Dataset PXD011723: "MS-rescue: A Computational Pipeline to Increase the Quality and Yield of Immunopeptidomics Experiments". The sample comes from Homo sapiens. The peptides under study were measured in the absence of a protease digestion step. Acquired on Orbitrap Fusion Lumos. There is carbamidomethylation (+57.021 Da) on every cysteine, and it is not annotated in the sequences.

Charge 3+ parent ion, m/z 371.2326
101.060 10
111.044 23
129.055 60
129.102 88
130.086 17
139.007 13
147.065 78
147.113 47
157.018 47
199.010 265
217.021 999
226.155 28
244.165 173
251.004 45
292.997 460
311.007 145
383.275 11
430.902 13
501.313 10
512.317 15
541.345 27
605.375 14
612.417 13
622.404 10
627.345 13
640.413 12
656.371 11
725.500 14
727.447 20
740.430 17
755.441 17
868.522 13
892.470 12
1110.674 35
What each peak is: y1 at 147.113, y2 at 244.165, b5 at 541.345, b6 at 640.413, b8 at 868.522, y1-H2O at 129.102, y1-NH3 at 130.086, y2-H2O at 226.155, b6-H2O at 622.404, a6 at 612.417
ID: KLNGKVIDPK
ID confidence: highly likely
Calculated mass: 1110.6761 Da
Precursor mass error: -0.1 ppm
Matched intensity: 15%
Cleavages seen: 4 of 9
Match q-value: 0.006
Precursor neutral mass: 1110.676 Da